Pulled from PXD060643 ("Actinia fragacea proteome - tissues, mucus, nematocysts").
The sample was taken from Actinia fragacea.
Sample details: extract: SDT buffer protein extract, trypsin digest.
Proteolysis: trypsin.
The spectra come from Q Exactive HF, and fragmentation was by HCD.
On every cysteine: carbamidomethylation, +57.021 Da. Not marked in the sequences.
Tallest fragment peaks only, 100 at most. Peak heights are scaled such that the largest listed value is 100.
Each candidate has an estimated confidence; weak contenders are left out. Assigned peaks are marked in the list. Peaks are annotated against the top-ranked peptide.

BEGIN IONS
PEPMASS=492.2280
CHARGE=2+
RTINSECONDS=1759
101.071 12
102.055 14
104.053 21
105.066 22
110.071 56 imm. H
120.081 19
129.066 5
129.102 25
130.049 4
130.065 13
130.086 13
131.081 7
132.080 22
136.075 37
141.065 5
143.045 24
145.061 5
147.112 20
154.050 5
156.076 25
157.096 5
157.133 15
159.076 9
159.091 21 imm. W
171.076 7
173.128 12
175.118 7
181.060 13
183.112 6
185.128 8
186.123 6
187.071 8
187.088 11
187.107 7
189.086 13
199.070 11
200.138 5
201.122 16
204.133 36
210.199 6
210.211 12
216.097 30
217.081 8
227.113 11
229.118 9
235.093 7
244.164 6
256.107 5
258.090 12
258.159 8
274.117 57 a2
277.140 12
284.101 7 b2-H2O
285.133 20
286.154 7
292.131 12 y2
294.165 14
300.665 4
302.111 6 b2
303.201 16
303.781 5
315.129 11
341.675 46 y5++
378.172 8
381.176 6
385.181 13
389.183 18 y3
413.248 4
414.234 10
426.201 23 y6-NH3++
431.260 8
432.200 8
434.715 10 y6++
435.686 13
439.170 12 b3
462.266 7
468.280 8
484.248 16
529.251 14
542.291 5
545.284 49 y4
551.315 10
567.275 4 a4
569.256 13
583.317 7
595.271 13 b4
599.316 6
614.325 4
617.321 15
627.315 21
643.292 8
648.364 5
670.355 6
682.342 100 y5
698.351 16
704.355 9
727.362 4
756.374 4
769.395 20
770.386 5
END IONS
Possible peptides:
1. DWHRPCL	probable, 95%
Modifications: only the fixed ones | Chemical formula: C43H62N14O11S | Calculated mass: 982.4443 Da | Explained intensity: 31% | Precursor neutral mass: 982.441 Da | Residues whose order the peaks leave open: C6-L7